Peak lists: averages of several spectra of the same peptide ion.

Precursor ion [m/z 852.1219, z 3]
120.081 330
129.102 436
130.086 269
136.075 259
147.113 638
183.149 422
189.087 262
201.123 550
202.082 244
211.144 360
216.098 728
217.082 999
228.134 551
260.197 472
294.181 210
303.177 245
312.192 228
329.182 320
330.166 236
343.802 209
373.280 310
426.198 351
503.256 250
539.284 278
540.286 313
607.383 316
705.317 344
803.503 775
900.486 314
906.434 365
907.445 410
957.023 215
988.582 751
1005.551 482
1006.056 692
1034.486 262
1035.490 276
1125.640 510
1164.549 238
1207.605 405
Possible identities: {"TDINTPLTTTSGNLHGQPVSFLLK": "very high"}
Mods: none
Formula: C113H184N30O37
Monoisotopic mass: 2553.3439 Da
Organism: Homo sapiens
Order not shown by the fragments: T1-D2, N4-T5, T8-L14, G16-Q17, P18-V19, S20-F21
Fragment assignments: 120.081 imm(F), 129.102 y1-H2O, 130.086 y1-NH3, 147.113 y1, 183.149 int. PL-CO, 189.087 a2, 211.144 int. PL, 216.098 int. NT, 217.082 b2, 228.134 int. IN, 260.197 y2, 294.181 int. TPL-H2O, 312.192 int. TPL, 329.182 int. INT, 330.166 b3, 373.280 y3, 426.198 b4-H2O, 607.383 y5, 803.503 y7, 900.486 y17 2+, 957.023 y18 2+, 988.582 y9, 1005.551 y19 2+, 1006.056 y19 2+ isotope, 1125.640 y10

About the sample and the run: The sample originates from Homo sapiens. These are HCD spectra.